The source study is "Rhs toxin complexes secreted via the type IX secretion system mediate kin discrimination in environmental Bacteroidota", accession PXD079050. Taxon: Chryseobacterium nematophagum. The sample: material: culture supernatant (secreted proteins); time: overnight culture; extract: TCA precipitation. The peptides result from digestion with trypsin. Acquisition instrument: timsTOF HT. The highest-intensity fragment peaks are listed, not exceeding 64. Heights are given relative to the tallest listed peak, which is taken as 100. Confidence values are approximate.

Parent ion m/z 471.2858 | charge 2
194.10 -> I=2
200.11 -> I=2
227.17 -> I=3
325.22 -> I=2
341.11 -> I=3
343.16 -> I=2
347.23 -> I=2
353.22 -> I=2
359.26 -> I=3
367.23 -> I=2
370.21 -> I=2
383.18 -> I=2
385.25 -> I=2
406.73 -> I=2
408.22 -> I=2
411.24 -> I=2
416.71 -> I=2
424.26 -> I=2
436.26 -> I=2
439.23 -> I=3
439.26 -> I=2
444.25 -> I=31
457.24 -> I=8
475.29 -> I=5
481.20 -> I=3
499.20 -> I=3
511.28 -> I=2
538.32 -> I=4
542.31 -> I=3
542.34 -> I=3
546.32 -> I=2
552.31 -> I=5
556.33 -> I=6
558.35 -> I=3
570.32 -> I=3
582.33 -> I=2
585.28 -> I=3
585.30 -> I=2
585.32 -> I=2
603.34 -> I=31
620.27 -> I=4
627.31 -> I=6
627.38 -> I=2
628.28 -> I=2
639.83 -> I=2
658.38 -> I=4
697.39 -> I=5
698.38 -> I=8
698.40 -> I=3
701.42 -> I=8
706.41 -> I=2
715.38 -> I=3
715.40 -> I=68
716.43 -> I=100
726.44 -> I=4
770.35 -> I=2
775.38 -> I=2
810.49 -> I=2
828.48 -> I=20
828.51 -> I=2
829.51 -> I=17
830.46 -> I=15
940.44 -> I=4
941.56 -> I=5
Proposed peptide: LLGTLPEAK
Match confidence: confident, 99%
Modified residues: none
Formula: C43H76N10O13
Theoretical neutral mass: 940.5593 Da
Matched intensity: 33%
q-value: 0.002
Observed mass: 940.557 Da
Order not shown by the fragments: P6-K9
Assigned peaks: b2 227.17, b4-H2O 367.23, b4 385.25, y4 444.25, y6 658.38, y7-H2O 697.39, y7-NH3 698.38, b7-H2O 706.41, y7 715.40, y8 828.48, p 941.56